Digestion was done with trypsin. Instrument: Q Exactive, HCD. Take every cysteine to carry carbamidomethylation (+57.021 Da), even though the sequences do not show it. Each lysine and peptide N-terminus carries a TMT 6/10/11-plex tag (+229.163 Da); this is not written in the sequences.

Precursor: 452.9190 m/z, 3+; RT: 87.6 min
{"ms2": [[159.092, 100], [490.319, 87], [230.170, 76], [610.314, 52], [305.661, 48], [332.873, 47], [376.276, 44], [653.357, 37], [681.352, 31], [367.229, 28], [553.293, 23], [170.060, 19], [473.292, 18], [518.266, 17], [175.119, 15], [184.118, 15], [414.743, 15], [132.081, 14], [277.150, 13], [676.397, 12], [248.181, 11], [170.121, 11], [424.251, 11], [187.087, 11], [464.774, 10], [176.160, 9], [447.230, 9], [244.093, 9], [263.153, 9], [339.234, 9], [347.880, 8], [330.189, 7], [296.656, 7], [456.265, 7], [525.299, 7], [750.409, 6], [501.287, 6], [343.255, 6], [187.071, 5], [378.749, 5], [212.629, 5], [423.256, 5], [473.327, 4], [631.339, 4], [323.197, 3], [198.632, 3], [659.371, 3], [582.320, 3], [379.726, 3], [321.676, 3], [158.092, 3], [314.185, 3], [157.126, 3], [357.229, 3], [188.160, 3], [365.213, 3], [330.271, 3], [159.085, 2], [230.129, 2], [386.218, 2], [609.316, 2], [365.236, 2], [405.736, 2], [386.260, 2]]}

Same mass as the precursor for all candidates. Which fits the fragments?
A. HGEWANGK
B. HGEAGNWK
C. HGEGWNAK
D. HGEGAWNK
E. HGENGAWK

Select D (HGEGAWNK).

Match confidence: 0.99
Interpreted peaks:
immonium W: 159.092
b1^2+: 184.118
int GE: 187.071
b2^2+: 212.629
cleaved tag: 230.170
int GEG: 244.093
b3^2+: 277.150
b4-18^2+: 296.656
b4^2+: 305.661
y3-17^2+: 330.189
a1: 339.234
b1: 367.229
y1: 376.276
b2: 424.251
y2-17: 473.292
y2: 490.319
a3: 525.299
b3: 553.293
a4: 582.320
b4: 610.314
a5: 653.357
y3-17: 659.371
y3: 676.397
b5: 681.352